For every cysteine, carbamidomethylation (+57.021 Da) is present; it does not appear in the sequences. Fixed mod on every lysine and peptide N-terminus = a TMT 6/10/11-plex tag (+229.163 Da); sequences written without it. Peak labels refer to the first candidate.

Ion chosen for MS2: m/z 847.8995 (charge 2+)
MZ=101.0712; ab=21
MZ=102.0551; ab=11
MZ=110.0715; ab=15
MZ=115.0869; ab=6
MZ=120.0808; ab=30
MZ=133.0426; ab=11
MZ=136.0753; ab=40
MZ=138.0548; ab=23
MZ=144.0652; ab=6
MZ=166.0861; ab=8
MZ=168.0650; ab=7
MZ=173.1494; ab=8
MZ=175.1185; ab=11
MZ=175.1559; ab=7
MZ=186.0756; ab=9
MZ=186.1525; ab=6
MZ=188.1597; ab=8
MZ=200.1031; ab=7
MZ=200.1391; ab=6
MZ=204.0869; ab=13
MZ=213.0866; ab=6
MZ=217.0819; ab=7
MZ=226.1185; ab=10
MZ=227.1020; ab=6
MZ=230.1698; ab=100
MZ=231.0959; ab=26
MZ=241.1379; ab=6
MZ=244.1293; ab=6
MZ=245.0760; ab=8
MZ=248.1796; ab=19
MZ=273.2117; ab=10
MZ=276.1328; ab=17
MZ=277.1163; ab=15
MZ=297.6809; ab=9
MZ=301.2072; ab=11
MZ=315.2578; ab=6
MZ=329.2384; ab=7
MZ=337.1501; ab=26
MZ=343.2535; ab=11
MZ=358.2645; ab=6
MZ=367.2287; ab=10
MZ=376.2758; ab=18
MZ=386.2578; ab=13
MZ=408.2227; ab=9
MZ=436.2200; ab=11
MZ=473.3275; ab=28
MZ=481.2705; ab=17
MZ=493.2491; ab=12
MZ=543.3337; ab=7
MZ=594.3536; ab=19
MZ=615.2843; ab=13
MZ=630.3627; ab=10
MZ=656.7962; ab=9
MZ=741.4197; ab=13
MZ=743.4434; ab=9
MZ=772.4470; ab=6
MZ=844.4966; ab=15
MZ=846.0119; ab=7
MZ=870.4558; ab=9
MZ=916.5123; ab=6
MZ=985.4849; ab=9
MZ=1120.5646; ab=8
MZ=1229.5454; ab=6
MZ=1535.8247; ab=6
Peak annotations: whole tag = 230.17 | imm(F) = 120.08 | imm(Q) = 101.07 | b3 = 594.35 | y2-18 = 276.13 | b2 = 481.27 | imm(H) = 110.07 | y2-17 = 277.12 | b4 = 741.42 | b8^2 = 615.28 | b6^2 = 493.25 | imm(E) = 102.06 | b1 = 367.23 | b5 = 870.46 | b6 = 985.48 | b9-18^2 = 656.80 | y1 = 166.09 | b8 = 1229.55
Peptide: HNLFEDEDTAQF
Estimated confidence: 99%
Mods: only the fixed ones | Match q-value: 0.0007 | Specificity: one end was not made by the enzyme | Order taken from the database: E7-D8, T9-Q11

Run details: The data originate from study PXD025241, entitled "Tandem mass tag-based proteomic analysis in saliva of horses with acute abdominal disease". Taxon: Equus caballus. Saliva collected by Salivette; acetone precipitation, DTT reduction, iodoacetamide alkylation, trypsin digestion, TMT 6-plex labelling with pooled internal standard; nano-LC (UltiMate 3000 RSLCnano) with Q Exactive Plus MS/MS. The sample: material: saliva; mixed conditions: acute abdominal disease and healthy horses with pooled internal standard. The peptides come from proteins digested with trypsin. The experiment used Q Exactive Plus as its mass spectrometer.